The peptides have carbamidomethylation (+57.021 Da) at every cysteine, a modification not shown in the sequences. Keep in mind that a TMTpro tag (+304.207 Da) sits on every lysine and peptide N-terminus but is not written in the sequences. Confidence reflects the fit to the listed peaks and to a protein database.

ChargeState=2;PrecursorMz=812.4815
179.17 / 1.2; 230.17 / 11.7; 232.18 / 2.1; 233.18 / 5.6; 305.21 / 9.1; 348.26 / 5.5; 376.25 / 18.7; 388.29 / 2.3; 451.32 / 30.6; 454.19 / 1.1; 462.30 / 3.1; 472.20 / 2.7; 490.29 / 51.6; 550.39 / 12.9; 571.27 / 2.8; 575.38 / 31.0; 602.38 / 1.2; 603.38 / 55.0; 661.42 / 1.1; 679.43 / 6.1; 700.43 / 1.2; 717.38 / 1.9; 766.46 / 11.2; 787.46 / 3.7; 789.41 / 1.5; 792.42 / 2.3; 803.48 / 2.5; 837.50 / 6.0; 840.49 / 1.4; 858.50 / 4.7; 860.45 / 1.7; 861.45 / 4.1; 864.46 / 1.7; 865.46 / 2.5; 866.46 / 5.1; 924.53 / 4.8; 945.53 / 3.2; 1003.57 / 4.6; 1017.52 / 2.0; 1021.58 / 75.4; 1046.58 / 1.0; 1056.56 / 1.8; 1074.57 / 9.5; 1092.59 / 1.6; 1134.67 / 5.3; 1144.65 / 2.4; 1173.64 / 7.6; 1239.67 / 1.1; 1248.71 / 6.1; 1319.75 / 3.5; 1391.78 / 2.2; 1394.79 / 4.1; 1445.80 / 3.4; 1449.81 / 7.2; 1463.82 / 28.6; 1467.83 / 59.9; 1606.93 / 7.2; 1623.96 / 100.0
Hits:
  ANIPSASEVK (0.99)
Modifications: only the fixed ones; Elemental formula: C59[13C]14H124N14[15N]4O22; Precursor mass error: -0.3 ppm; Share of listed intensity explained: 74%; Bonds covered: 9 of 9; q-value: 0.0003; Precursor neutral mass: 1622.948 Da; Residues whose order the peaks leave open: none
Peak labels: intact tag 305.21 | a1 348.26 | b1 376.25 | y1 451.32 | a2 462.30 | internal PSASE 472.20 | b2 490.29 | y2 550.39 | internal PSASEV 571.27 | a3 575.38 | b3 603.38 | y3-18 661.42 | y3 679.43 | b4 700.43 | y4 766.46 | b5 787.46 | precursor-18^2+ 803.48 | y5 837.50 | b6-18 840.49 | b6 858.50 | y6 924.53 | b7 945.53 | y7-18 1003.57 | y7 1021.58 | a8 1046.58 | b8-18 1056.56 | b8 1074.57 | y8 1134.67 | b9 1173.64 | y9 1248.71 | precursor 1623.96

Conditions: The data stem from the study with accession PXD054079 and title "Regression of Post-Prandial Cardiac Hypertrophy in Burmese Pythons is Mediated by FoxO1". Material from Python bivittatus was analysed. Sample conditions: material: heart ventricle tissue; mixed: pooled feeding timepoints (TMT multiplex). The protein sample was treated with trypsin for digestion. What were the spectra measured on? Q Exactive HF-X. Multiply charged fragments may be listed at their singly charged m/z, since the data were charge-deconvoluted.